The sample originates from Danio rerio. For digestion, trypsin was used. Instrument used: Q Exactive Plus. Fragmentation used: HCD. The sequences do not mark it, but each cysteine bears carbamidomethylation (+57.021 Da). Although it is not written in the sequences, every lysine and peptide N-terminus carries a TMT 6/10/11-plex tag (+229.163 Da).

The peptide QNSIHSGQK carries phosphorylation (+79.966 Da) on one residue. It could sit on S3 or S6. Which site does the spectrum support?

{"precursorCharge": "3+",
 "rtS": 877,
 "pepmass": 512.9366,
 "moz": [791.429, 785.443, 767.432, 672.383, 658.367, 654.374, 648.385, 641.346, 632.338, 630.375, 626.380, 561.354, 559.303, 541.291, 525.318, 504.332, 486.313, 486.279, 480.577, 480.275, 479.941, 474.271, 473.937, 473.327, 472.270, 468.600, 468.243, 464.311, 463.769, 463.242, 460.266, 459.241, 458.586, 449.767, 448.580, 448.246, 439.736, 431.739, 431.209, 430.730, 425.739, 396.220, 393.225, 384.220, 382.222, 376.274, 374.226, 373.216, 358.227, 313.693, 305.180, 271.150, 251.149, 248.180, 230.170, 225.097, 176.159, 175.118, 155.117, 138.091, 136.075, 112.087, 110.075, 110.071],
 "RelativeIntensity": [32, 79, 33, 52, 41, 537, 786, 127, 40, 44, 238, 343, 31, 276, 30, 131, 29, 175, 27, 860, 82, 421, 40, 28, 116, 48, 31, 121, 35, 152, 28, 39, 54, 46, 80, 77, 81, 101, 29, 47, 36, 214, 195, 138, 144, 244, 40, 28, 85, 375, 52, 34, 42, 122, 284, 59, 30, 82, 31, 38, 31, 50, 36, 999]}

The modification must be on S3, not on S6, to fit y5++ at 393.225, y4 at 648.385 and y5 at 785.443. QNS[Phospho]IHSGQK, with S3 as the site.

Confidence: confident, 99%
Marked peaks:
mz,ion
110.071,immonium H
225.097,int HS
230.170,cleaved tag
251.149,int IH
358.227,b1
376.274,y1
384.220,y5-H2O++
393.225,y5++
396.220,b5-H3PO4++
439.736,b6-H3PO4++
449.767,y6++
468.243,b7-H3PO4++
472.270,b2
480.275,parent-H3PO4+++
504.332,y2
541.291,b3-H3PO4
561.354,y3
630.375,y4-H2O
648.385,y4
654.374,b4-H3PO4
767.432,y5-H2O
785.443,y5
791.429,b5-H3PO4